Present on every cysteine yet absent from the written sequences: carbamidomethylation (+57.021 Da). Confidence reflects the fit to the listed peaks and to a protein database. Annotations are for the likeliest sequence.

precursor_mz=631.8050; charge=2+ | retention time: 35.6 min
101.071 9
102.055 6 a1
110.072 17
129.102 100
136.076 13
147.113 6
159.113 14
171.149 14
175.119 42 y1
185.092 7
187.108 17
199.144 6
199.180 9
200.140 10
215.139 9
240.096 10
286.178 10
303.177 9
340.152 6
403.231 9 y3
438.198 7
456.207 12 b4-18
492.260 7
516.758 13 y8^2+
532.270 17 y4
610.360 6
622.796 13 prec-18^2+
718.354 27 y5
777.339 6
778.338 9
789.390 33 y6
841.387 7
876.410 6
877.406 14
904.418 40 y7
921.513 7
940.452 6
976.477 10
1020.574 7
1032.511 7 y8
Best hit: ETKDAWEIDR
Confidence: 0.99
Not ruled out: -
Modified residues: none; Theoretical neutral mass: 1261.5939 Da; Protein match: Tyrosine-protein kinase (DPMN_083913, A0A9D3Y9P6); Position in protein: 238-247; Measured neutral mass: 1261.595 Da

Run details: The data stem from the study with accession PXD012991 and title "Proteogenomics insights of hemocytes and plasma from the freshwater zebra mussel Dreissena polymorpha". In terms of species, the sample is from Dreissena polymorpha. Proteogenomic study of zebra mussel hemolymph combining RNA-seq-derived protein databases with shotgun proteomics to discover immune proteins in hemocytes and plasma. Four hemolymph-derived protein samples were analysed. Proteins were proteolysed with trypsin. The experiment used Q Exactive as its mass spectrometer.